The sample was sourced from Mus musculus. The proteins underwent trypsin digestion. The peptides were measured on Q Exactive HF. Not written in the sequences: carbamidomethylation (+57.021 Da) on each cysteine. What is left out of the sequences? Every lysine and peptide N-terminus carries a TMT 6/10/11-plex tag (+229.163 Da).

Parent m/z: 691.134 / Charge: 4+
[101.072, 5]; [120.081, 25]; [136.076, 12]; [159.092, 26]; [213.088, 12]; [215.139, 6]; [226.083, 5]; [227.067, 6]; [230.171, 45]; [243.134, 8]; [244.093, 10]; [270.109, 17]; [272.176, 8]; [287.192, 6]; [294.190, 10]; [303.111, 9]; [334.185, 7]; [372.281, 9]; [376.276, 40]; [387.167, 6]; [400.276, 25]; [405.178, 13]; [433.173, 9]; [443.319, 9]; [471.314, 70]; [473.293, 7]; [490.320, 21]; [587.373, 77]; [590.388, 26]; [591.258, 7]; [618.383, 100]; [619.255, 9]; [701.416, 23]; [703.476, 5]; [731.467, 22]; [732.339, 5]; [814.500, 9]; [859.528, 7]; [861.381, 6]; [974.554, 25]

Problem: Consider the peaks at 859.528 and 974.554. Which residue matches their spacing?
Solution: With a residue mass of 115.027, aspartate (D) matches the gap of 115.026.

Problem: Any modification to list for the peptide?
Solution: The answer is no.

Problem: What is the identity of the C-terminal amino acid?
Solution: Lysine [K].

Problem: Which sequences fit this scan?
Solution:
1) GLAFIQDPDGYWIEILNPNK - 99%

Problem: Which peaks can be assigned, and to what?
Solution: Imm-Q = 101.07 | Imm-F = 120.08 | Imm-Y = 136.08 | Imm-W = 159.09 | int DP = 213.09 | int IE-CO = 215.14 | tag ion = 230.17 | int IE = 243.13 | int QD = 244.09 | int PDG = 270.11 | b1 = 287.19 | y3²⁺ = 294.19 | a2 = 372.28 | y1 = 376.28 | b2 = 400.28 | int PDGY = 433.17 | a3 = 443.32 | b3 = 471.31 | y2-NH3 = 473.29 | y2 = 490.32 | y3 = 587.37 | a4 = 590.39 | b4 = 618.38 | int PDGYW = 619.26 | y4 = 701.42 | a5 = 703.48 | b5 = 731.47 | int PDGYWI = 732.34 | y5 = 814.50 | b6 = 859.53 | b7 = 974.55